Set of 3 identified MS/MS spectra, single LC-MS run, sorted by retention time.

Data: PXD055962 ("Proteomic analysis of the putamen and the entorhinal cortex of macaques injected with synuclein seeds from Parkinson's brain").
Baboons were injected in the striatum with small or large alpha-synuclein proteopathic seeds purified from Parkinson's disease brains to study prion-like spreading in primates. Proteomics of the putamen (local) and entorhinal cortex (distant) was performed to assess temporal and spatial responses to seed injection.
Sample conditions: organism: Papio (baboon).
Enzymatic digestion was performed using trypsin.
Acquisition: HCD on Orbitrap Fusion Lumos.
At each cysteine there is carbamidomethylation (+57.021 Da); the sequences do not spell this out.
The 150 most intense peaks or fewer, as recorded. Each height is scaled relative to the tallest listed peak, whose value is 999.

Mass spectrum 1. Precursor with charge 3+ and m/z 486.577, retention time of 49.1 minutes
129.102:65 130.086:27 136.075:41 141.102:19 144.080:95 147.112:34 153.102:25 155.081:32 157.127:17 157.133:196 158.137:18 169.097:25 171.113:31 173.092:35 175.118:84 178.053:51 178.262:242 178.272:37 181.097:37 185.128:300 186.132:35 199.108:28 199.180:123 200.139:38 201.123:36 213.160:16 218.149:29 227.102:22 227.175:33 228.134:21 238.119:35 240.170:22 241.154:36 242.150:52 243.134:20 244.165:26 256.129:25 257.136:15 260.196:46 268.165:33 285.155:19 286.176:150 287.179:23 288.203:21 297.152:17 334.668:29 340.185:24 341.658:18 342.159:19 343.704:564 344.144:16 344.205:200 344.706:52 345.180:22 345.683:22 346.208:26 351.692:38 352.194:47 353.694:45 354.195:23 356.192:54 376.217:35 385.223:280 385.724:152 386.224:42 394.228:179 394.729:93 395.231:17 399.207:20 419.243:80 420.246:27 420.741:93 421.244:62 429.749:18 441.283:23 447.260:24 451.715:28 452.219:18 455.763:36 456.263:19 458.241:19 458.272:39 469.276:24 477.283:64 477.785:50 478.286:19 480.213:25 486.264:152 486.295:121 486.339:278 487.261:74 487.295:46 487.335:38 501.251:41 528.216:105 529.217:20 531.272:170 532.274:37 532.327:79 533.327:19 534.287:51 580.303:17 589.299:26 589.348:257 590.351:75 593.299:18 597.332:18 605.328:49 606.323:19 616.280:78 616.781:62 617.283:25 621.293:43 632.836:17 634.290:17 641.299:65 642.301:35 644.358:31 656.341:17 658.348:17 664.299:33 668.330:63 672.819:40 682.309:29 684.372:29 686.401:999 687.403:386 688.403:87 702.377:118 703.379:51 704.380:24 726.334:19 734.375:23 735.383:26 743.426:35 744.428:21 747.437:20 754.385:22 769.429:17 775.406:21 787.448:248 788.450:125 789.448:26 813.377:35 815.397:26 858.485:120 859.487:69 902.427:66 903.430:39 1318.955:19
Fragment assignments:
* 175.12 = y1 +R
* 531.27 = y4 +PCV
* 668.33 = y5 +H
* 334.67 = y5^2
* 815.40 = y6 +F
* 902.43 = y7 +S
* 451.72 = y7^2
* 501.25 = y8^2 +V
* 616.28 = y10^2 +DD
* 672.82 = y11^2 +L
* 227.18 = b2 +LL
* 199.18 = a2
* 452.22 = y7^2+i
* 532.27 = y4+i
* 616.78 = y10^2+i
* 617.28 = y10^2+2i
* 903.43 = y7+i
Peptide call: LLDDVSFHPCVR (prob. 0.90)

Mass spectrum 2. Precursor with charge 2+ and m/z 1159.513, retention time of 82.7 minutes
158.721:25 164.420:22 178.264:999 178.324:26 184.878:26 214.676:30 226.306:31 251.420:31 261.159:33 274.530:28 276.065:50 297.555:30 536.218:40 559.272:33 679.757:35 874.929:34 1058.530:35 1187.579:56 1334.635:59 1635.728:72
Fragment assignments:
* 559.27 = y5
* 1058.53 = y10
* 1187.58 = y11 +E
* 1334.64 = y12 +F
* 1635.73 = y15 +GDE
* 261.16 = b2 +LF
* 536.22 = b4 +CD
Peptide call: LFCDFGDEFEVLDATGEEPK (prob. 0.90)

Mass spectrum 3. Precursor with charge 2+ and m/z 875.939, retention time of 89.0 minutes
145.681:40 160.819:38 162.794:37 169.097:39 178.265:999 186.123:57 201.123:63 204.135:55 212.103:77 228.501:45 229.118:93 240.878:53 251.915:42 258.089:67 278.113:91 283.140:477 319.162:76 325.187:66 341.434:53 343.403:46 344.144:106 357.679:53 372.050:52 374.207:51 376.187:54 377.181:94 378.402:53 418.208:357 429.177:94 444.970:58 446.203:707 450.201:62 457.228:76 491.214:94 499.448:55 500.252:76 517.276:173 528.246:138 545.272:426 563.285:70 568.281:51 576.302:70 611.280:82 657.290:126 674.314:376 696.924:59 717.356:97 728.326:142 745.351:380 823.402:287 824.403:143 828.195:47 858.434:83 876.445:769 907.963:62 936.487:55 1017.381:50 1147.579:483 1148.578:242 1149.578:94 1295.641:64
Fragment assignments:
* 204.14 = y2 +GK
* 319.16 = y3 +D
* 450.20 = y4 +M
* 563.29 = y5 +L
* 823.40 = y7 +PY
* 936.49 = y8 +L
* 1147.58 = y10 +PN
* 229.12 = b2 +LD
* 457.23 = b4 +LD
* 186.12 = y2-H2O
* 545.27 = y5-H2O
* 201.12 = a2
* 325.19 = int(PNL)
* 344.14 = int(DLD)
* 374.21 = int(LPY)
* 376.19 = int(LDF)
* 491.21 = int(DLDF)
* 824.40 = y7+i
* 1148.58 = y10+i
* 1149.58 = y10+2i
Peptide call: LDLDFPNLPYLMDGK (prob. 0.99)